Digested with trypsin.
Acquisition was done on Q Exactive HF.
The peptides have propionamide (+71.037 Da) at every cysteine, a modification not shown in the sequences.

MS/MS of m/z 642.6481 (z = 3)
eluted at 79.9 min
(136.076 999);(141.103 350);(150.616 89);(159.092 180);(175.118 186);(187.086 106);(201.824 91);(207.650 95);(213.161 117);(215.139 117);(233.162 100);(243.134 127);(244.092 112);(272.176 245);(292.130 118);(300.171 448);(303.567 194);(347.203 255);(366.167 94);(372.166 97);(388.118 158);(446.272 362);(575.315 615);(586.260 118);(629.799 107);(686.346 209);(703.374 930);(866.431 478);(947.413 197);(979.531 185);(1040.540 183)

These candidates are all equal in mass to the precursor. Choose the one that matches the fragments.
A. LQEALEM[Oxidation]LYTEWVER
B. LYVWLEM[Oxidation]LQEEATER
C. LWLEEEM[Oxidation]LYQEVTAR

Candidate C: LWLEEEM[Oxidation]LYQEVTAR. b and y ions matched to peaks: 1 for A, 1 for B and 9 for C.

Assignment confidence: 0.99
Fragment assignments:
mz,ion
175.12,y1
347.20,y3
446.27,y4
575.32,y5
703.37,y6
866.43,y7
979.53,y8
300.17,b2
947.41,b7
686.35,y6-NH3
272.18,a2
215.14,int(LE-CO)
243.13,int(LE)
292.13,int(YQ)
136.08,imm(Y)
159.09,imm(W)